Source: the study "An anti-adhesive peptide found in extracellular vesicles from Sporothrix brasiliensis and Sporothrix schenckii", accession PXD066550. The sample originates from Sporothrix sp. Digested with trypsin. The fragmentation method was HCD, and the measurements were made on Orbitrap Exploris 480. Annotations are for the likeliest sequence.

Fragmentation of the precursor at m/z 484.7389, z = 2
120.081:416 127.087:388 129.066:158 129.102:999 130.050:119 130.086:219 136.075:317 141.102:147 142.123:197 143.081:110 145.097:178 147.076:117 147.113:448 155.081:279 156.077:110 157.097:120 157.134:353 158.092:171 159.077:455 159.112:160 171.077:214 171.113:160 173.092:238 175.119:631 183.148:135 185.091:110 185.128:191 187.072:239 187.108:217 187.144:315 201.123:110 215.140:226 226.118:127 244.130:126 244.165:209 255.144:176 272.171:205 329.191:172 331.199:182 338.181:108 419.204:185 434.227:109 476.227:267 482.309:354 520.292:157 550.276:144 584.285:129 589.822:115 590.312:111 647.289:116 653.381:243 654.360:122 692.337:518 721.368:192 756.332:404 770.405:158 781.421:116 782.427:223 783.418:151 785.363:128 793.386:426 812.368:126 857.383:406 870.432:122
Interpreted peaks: 120.081 (F immonium) | 158.092 (y1-NH3) | 175.119 (y1) | 419.204 (b3) | 476.227 (prec-NH3++) | 550.276 (y4) | 647.289 (b5) | 812.368 (y6)
Candidates:
1. RFDNNFR	90%
Formula: C42H61N15O12; Calculated mass: 967.4624 Da; Precursor error: +0.9 ppm; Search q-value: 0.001; Neutral mass: 967.463 Da